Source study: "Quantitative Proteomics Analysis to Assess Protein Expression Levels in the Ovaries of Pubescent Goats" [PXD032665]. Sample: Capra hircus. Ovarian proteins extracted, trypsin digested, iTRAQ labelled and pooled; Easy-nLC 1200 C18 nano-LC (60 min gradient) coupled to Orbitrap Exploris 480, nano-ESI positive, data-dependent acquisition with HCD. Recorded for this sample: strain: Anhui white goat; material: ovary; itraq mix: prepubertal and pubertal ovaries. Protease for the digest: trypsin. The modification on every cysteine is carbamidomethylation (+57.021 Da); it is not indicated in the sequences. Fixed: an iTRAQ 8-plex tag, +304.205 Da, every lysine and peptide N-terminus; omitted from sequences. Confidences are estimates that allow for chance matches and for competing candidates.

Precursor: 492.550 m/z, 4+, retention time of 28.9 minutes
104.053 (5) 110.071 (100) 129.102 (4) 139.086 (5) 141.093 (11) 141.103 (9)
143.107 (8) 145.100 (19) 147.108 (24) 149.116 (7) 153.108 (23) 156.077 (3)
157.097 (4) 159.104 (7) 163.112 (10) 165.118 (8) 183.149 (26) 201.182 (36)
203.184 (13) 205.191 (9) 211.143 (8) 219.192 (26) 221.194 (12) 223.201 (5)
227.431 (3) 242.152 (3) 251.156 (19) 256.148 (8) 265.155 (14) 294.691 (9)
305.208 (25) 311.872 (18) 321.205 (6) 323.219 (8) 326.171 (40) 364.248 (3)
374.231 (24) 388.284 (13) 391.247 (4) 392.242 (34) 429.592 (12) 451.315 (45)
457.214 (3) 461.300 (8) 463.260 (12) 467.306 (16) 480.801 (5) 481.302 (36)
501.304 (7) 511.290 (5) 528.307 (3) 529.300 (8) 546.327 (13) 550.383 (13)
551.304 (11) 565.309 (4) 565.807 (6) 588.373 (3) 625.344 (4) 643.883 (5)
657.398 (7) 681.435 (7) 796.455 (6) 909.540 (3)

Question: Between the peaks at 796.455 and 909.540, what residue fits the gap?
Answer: Gap 113.085: leucine or isoleucine (L/I), residue mass 113.084.

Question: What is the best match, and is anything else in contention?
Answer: {"SHKPLDMVK": "99%"}

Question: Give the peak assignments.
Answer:
- y(1), 451.315
- y(2), 550.383
- y(4), 796.455
- y(5), 909.540
- b(1), 392.242
- b(2), 529.300
- b(2) 2+, 265.155
- b(3) 2+, 481.302
- b(3) 3+, 321.205
- b(5) 3+, 391.247
- b(6) 2+, 643.883
- b(6) 3+, 429.592
- b(2)-H2O, 511.290
- b(2)-H2O 2+, 256.148
- a(1), 364.248
- a(2), 501.304
- internal-PLD, 326.171
- immonium M, 104.053
- immonium H, 110.071
- whole tag, 305.208

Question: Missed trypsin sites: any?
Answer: Missed cleavages: none.

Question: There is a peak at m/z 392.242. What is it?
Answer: Peak m/z 392.242 -> b(1): the first residue (S), charge 1+.

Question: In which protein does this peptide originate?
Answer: Uncharacterized protein (LOC102189753, A0A452FKE5), residues 596 to 604; number of other genes with the same peptide: 1.

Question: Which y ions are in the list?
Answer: y1, y2, y4 and y5.